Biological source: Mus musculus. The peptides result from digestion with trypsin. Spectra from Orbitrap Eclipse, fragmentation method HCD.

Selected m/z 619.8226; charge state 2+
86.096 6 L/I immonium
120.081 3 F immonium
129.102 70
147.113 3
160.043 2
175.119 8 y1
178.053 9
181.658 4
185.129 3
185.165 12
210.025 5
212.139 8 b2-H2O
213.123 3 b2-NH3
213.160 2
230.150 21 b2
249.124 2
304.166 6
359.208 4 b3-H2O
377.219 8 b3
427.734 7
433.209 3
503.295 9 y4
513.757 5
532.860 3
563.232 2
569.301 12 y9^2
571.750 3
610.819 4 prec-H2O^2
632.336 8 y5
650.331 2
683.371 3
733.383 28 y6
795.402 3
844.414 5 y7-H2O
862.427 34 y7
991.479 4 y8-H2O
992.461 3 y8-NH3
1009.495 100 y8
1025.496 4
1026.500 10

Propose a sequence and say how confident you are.
TKFETEQSLR
Probability: 99%
Could also be: n/a

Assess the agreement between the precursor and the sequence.
Calculated m/z 619.8224 implies an error of +0.3 ppm.

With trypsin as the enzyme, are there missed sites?
1 found, after K2.